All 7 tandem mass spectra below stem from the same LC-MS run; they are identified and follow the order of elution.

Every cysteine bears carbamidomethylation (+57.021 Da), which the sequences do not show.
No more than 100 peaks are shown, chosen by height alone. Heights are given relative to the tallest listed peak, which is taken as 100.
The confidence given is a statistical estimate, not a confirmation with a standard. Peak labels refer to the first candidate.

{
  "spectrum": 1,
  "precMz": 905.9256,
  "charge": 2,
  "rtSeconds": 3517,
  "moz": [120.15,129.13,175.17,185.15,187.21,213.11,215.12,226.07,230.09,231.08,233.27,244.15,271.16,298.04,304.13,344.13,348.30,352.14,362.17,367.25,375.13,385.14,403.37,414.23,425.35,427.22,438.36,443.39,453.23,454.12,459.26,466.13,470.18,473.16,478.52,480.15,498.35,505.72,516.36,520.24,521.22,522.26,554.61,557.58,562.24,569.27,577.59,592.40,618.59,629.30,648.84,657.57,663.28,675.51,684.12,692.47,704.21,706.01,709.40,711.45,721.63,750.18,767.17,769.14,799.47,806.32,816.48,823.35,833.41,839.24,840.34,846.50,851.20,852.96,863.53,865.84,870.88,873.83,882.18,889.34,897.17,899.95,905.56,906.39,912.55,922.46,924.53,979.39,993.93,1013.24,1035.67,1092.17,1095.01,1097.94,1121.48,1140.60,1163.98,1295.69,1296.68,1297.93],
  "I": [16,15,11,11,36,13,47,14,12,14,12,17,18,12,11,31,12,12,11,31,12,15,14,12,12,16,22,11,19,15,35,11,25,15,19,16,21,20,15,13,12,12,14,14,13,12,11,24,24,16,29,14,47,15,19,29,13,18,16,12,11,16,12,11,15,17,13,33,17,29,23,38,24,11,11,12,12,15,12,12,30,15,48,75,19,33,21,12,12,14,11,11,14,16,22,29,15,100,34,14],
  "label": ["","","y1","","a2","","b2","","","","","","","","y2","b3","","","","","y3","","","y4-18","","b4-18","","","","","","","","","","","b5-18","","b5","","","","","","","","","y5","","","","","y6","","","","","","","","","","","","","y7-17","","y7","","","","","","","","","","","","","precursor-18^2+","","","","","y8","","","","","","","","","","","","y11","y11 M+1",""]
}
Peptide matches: {"TIETAPYLVCACGAER": "almost certain"}

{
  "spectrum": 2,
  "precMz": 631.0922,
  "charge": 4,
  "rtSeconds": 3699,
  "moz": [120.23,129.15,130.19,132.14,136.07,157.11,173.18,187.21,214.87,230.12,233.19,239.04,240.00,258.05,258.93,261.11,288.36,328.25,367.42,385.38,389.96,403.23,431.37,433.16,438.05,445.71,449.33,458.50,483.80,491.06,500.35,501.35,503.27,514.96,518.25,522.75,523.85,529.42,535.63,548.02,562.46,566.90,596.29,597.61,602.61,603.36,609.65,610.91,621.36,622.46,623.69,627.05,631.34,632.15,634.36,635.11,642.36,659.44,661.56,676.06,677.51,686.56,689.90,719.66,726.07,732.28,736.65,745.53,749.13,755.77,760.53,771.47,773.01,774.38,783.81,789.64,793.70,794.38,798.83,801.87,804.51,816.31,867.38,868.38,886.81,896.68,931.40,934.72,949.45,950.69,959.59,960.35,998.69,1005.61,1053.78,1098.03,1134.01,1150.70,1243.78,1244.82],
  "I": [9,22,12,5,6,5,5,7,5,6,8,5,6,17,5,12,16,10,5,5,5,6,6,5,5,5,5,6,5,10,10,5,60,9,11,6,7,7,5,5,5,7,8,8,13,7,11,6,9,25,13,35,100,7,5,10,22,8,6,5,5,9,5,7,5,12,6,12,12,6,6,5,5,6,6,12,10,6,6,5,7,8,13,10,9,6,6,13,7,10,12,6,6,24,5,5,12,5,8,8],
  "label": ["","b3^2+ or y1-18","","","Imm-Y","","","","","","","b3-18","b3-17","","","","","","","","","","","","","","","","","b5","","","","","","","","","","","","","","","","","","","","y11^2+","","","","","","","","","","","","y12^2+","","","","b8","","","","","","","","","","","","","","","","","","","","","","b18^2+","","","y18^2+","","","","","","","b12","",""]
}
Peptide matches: {"KGAAYLGAGFTIKPTFEDHIGSLK": "almost certain"}

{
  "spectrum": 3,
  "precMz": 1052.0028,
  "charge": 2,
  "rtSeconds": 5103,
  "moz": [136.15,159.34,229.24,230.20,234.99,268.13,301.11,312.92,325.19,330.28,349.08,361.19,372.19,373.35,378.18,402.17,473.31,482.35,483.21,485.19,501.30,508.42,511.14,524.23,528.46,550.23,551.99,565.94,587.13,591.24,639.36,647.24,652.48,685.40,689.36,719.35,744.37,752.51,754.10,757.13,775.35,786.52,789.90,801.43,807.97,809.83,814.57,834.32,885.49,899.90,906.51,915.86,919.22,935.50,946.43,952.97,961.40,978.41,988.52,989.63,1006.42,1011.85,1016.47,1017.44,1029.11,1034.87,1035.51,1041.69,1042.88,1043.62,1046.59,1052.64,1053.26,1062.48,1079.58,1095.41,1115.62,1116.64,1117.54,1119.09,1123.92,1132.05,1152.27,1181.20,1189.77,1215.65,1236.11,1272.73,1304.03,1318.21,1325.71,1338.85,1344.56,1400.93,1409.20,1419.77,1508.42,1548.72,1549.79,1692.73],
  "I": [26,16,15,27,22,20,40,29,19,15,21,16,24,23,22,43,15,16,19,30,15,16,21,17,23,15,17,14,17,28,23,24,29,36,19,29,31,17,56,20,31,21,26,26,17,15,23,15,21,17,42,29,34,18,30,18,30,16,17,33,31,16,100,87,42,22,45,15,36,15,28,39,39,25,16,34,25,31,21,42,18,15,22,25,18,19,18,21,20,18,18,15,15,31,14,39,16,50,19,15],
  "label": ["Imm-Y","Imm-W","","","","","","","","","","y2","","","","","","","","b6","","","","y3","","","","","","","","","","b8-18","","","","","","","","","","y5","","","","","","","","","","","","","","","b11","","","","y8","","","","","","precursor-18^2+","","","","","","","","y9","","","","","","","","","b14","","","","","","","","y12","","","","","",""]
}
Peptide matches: {"LAGGADAFEGVVGASNYYWR": "highly likely"}

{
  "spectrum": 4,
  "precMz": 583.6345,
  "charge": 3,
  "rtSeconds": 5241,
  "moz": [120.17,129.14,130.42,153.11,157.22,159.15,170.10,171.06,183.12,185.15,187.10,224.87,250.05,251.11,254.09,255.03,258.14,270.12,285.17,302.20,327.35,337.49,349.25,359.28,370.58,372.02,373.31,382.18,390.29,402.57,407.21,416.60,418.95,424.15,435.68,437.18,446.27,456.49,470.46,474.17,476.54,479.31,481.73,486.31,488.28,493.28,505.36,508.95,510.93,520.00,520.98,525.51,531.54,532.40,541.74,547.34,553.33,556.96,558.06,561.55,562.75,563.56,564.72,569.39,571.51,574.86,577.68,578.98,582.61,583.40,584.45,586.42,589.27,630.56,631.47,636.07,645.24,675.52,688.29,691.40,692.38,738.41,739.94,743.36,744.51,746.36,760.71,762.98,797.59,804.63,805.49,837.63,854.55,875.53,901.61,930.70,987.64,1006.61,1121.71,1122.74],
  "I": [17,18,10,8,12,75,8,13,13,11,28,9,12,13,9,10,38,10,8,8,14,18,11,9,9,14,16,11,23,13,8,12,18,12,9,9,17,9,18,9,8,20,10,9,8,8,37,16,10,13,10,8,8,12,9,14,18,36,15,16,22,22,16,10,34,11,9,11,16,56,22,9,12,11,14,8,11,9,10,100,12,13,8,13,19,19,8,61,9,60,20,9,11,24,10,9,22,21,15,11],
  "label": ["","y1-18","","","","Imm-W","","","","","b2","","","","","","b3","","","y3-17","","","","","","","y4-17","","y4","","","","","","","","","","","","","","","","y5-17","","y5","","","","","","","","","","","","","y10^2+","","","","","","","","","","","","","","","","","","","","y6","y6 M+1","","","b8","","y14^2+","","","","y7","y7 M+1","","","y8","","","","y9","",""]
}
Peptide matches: {"SVAVGTLDMAIWDATAK": "almost certain"}

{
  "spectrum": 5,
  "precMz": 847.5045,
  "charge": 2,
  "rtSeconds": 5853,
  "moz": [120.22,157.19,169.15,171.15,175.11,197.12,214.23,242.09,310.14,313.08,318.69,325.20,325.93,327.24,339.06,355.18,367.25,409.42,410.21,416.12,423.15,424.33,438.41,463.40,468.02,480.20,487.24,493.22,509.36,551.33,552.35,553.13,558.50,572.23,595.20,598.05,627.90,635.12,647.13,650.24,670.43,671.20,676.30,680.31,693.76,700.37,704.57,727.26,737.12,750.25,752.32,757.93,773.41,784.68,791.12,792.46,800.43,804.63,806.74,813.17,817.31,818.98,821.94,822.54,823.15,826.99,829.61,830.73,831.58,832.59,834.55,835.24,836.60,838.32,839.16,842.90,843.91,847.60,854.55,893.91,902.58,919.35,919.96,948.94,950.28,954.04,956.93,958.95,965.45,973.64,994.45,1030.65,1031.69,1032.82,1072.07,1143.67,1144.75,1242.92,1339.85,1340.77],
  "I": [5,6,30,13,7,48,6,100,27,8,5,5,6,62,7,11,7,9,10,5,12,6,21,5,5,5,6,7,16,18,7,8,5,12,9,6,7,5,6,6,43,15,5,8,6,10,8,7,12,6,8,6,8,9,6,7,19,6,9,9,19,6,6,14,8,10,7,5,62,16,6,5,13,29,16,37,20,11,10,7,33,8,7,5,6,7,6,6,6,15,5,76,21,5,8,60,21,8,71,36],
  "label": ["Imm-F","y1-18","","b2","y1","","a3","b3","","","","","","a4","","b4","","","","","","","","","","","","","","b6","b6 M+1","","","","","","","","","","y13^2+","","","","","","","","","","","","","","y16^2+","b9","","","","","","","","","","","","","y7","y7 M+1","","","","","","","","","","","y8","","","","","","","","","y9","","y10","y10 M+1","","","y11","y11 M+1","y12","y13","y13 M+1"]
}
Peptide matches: {"IGAIPVLGAAPLFVAER": "almost certain"}

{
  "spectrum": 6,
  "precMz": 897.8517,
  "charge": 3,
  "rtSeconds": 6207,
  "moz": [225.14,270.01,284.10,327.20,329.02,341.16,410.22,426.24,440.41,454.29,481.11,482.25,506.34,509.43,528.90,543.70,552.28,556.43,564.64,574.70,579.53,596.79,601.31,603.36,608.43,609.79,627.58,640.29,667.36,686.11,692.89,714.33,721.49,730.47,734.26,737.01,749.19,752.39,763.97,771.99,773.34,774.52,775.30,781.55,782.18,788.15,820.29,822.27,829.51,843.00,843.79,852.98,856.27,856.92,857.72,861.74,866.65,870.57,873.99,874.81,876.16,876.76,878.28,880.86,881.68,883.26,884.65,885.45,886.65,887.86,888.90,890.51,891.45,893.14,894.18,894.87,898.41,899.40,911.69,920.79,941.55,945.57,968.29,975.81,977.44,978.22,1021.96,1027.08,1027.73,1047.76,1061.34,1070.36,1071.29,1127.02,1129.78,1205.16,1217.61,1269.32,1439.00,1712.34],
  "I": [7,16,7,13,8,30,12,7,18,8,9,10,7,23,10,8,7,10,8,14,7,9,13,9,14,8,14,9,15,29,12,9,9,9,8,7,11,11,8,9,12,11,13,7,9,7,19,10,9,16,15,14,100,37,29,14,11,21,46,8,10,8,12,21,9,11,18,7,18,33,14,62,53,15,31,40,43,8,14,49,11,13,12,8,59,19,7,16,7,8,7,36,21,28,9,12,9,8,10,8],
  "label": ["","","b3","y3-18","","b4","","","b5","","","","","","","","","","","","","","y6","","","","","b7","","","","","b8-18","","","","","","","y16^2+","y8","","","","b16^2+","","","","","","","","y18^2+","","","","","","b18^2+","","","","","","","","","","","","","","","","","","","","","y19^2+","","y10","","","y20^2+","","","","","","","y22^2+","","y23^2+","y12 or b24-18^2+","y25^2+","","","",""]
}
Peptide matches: {"VALGVLSVLEPAQLATAIATGDKGAVAR": "almost certain"}

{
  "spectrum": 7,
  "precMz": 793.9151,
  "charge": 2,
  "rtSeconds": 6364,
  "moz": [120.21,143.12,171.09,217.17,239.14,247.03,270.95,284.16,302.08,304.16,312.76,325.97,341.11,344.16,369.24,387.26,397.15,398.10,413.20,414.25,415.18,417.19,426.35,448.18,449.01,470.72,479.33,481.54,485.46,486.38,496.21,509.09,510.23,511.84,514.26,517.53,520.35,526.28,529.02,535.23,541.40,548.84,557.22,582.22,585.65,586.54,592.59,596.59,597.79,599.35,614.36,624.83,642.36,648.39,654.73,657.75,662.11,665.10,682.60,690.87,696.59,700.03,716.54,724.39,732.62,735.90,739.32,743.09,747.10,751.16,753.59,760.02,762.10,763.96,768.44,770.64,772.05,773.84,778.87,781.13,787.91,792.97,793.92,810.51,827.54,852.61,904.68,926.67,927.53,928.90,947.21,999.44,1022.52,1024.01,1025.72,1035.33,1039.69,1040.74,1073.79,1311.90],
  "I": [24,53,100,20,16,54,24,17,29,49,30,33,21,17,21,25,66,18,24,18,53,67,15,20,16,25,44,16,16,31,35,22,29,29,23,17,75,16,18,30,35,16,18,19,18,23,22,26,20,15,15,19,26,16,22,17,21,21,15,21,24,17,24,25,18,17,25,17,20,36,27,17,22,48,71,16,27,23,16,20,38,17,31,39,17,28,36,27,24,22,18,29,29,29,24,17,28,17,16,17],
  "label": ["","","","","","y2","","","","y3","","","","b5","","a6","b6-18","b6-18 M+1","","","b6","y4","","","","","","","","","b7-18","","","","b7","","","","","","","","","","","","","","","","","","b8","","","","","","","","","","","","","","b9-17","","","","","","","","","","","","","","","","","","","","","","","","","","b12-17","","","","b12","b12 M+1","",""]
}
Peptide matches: {"GASGAAVQNLGLMLGLD": "almost certain"}

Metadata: Sample organism: Methylorubrum extorquens PA1. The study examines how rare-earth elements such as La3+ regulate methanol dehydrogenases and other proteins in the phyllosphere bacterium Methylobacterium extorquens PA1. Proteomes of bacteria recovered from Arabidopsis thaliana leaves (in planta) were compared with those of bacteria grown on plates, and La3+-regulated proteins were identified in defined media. Enzyme used for proteolysis: trypsin. Run on Orbitrap Fusion, fragmented with HCD. The fragment scans are low resolution (about ±0.5 m/z).